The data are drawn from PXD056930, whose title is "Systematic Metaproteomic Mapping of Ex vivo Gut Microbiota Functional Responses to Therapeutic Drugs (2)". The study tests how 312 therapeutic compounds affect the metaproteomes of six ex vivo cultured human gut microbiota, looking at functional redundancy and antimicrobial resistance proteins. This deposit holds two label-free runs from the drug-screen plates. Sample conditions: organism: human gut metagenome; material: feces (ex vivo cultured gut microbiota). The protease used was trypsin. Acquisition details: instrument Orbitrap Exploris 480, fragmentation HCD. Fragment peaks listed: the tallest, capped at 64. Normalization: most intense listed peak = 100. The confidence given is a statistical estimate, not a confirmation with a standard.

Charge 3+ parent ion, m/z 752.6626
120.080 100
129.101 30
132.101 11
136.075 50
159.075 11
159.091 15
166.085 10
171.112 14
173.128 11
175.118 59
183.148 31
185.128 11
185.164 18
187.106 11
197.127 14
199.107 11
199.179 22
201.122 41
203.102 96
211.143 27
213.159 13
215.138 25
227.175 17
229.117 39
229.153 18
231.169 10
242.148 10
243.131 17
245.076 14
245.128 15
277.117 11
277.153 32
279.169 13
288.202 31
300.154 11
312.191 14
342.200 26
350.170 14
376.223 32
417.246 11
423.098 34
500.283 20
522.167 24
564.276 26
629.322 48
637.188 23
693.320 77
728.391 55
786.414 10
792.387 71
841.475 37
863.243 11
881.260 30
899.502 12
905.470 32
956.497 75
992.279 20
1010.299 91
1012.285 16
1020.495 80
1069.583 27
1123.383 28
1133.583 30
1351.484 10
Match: C(+57.02)DM(+15.99)VDDEELLDLVEM(+15.99)EIR, probability 99%
Mods: carbamidomethylation on C1, oxidation on M3 and oxidation on M15 | Monoisotopic mass: 2254.9644 Da | Error: +0.7 ppm | Share of listed intensity explained: 53% | Backbone bonds with an ion: 14 of 17 | Precursor neutral mass: 2254.966 Da | Order taken from the database: C1-M3, D6-E7
Assigned peaks: 175.118 -> y1, 288.202 -> y2, 342.200 -> LLD internal, 417.246 -> y3, 423.098 -> b3, 500.283 -> y4-CH4SO, 522.167 -> b4, 564.276 -> y4, 629.322 -> y5-CH4SO, 637.188 -> b5, 693.320 -> y5, 728.391 -> y6-CH4SO, 792.387 -> y6, 841.475 -> y7-CH4SO, 863.243 -> b7-H2O, 881.260 -> b7, 905.470 -> y7, 956.497 -> y8-CH4SO, 992.279 -> b8-H2O, 1010.299 -> b8, 1020.495 -> y8, 1069.583 -> y9-CH4SO, 1123.383 -> b9, 1133.583 -> y9, 1351.484 -> b11